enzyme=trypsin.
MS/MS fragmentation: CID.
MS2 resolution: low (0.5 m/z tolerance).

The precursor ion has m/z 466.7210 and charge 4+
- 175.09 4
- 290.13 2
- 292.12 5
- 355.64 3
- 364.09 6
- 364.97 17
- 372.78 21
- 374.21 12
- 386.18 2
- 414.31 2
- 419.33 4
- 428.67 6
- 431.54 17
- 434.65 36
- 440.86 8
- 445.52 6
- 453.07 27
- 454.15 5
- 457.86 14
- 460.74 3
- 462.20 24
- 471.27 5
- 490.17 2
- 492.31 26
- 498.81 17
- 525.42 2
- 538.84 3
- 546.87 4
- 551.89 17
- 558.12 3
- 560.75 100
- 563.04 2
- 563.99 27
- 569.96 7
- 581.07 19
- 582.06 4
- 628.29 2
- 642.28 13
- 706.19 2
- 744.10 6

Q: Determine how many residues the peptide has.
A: The peptide is 12 residues long.

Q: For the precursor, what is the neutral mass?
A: With 1.00728 as the proton mass, (m/z − 1.00728) × 4 = 1862.855 Da.

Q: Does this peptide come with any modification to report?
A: Yes, this peptide carries a TMT 6/10/11-plex tag on the N-terminus.

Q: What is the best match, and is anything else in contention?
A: [TMT6plex]-FGYRDDHYQYDR
How sure: firm

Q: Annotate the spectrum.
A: 560.75: b7++, 434.65: b5++, 453.07: y3, 563.99: b11+++ or y4-NH3, 492.31: b6++, 462.20: prec-H2O++++, 372.78: y5++, 581.07: y4, 498.81: y7++, 551.89: b7-H2O++, 642.28: b8++, 374.21: b7+++, 454.15: y3 iso1, 582.06: y4 iso1, 175.09: y1, 706.19: b9++, 563.04: y4-H2O